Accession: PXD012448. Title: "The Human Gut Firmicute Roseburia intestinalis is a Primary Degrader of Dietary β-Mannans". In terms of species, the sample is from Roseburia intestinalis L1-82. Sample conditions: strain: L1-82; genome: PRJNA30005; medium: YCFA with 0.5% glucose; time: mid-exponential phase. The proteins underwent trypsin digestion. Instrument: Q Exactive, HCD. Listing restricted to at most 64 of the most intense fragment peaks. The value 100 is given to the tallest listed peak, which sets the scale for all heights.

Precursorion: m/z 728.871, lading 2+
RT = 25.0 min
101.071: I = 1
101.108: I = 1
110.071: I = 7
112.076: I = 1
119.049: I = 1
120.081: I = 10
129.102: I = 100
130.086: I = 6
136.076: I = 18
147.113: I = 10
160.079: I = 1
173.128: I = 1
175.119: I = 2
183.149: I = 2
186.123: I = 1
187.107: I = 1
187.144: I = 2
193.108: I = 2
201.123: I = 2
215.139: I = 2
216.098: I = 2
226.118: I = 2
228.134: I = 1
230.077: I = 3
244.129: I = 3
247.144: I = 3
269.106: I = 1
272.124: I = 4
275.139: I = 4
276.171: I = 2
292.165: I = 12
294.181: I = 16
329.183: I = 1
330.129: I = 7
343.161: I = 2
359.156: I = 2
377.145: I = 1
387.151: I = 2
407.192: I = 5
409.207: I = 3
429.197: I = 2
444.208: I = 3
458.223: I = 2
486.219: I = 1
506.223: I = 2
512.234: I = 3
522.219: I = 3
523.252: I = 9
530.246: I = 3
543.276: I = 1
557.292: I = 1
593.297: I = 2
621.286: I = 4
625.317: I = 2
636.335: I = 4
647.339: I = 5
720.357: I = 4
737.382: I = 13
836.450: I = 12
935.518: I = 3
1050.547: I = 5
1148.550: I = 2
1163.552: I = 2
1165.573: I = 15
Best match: YKDDVVTINDFK
ID confidence: near certain, 99%
Competing matches: -
Modifications: none
Elemental formula: C66H101N15O22
Bonds covered: 11 of 11
Fragment ions:
101.071: I = 1 [unknown]
101.108: I = 1 [immonium K]
110.071: I = 7 [unknown]
112.076: I = 1 [unknown]
119.049: I = 1 [unknown]
120.081: I = 10 [immonium F]
129.102: I = 100 [y1-18]
130.086: I = 6 [y1-17]
136.076: I = 18 [immonium Y]
147.113: I = 10 [y1]
160.079: I = 1 [unknown]
173.128: I = 1 [internal VT-28]
175.119: I = 2 [unknown]
183.149: I = 2 [unknown]
186.123: I = 1 [unknown]
187.107: I = 1 [unknown]
187.144: I = 2 [internal TI-28]
193.108: I = 2 [unknown]
201.123: I = 2 [internal VT]
215.139: I = 2 [internal TI]
216.098: I = 2 [unknown]
226.118: I = 2 [unknown]
228.134: I = 1 [internal IN]
230.077: I = 3 [internal ND]
244.129: I = 3 [internal KD]
247.144: I = 3 [unknown]
269.106: I = 1 [unknown]
272.124: I = 4 [unknown]
275.139: I = 4 [b2-17]
276.171: I = 2 [y2-18]
292.165: I = 12 [b2]
294.181: I = 16 [y2]
329.183: I = 1 [internal TIN]
330.129: I = 7 [internal DDV]
343.161: I = 2 [internal IND]
359.156: I = 2 [internal KDD]
377.145: I = 1 [internal NDF]
387.151: I = 2 [unknown]
407.192: I = 5 [b3]
409.207: I = 3 [y3]
429.197: I = 2 [internal DDVV]
444.208: I = 3 [internal TIND]
458.223: I = 2 [internal KDDV]
486.219: I = 1 [unknown]
506.223: I = 2 [y4-17]
512.234: I = 3 [unknown]
522.219: I = 3 [b4]
523.252: I = 9 [y4]
530.246: I = 3 [unknown]
543.276: I = 1 [unknown]
557.292: I = 1 [unknown]
593.297: I = 2 [a5]
621.286: I = 4 [b5]
625.317: I = 2 [unknown]
636.335: I = 4 [y5]
647.339: I = 5 [y11(2+)]
720.357: I = 4 [b6]
737.382: I = 13 [y6]
836.450: I = 12 [y7]
935.518: I = 3 [y8]
1050.547: I = 5 [y9]
1148.550: I = 2 [y10-17]
1163.552: I = 2 [b10]
1165.573: I = 15 [y10]